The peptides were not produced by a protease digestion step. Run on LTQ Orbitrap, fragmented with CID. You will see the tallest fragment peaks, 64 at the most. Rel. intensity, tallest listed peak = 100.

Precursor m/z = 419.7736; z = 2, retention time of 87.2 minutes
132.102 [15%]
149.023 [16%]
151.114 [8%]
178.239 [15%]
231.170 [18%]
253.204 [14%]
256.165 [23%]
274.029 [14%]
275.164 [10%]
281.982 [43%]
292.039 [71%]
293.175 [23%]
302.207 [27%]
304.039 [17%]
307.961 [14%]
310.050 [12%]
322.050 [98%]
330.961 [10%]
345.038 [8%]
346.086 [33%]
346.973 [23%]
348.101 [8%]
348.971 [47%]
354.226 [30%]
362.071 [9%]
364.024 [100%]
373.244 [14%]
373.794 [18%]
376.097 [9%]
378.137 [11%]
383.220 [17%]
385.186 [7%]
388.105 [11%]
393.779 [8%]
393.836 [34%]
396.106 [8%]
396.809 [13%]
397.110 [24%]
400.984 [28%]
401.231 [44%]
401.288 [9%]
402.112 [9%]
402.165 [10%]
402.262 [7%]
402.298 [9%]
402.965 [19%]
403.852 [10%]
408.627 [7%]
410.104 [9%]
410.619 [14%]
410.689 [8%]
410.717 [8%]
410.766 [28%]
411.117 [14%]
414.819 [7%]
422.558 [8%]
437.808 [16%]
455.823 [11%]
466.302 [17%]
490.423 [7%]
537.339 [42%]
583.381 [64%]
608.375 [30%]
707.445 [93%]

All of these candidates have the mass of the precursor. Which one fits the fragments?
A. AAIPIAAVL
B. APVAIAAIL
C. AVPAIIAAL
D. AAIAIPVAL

Answer: A
Matched ions (b and y): 10 for A, 2 for B, 2 for C and 6 for D.

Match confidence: 99%
What each peak is:
132.102,y1
231.170,y2
256.165,b3
302.207,y3
373.244,y4
410.766,prec-H2O 2+
466.302,b5
537.339,b6
583.381,y6
608.375,b7
707.445,b8